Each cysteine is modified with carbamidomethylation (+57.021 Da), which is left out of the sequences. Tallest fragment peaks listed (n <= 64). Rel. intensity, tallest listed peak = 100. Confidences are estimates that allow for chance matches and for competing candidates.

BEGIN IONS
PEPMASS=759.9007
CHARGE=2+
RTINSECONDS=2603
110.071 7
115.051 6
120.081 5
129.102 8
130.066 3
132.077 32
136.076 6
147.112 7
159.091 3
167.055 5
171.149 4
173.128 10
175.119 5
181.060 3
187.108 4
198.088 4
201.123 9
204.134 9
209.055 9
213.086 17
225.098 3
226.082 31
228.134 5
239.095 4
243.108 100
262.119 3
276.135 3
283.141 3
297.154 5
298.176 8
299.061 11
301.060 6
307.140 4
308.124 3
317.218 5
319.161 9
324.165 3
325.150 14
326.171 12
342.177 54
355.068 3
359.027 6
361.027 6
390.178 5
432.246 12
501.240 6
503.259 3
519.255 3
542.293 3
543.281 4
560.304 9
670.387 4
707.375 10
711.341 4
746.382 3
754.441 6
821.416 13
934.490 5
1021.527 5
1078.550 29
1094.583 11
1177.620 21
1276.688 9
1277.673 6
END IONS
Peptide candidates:
- NQVVGSINFQLDGK (prob. 99%)
Chemical formula: C66H107N19O22
Calculated monoisotopic mass: 1517.7838 Da
Share of listed intensity explained: 64%
Bonds covered: 12 of 13
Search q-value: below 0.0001
Stretches of unproven order: N1-Q2
Identified fragments: {"y1": 147.112, "y2": 204.134, "y3": 319.161, "y4": 432.246, "y5": 560.304, "y6": 707.375, "y7": 821.416, "y8": 934.490, "y9": 1021.527, "y10": 1078.550, "y11": 1177.620, "y12": 1276.688, "b2": 243.108, "b3": 342.177, "y1-H2O": 129.102, "y2-NH3": 187.108, "y5-H2O": 542.293, "y5-NH3": 543.281, "b2-H2O": 225.098, "b2-NH3": 226.082, "b3-H2O": 324.165, "b3-NH3": 325.150, "internal SI-CO": 173.128, "internal SI": 201.123, "internal QV": 228.134, "internal NF": 262.119, "internal FQ": 276.135, "internal NFQ": 390.178, "internal INFQ": 503.259, "F immonium": 120.081}

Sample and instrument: Proteins were proteolysed with trypsin. Peptides were fragmented with HCD and the spectra were recorded on Q Exactive.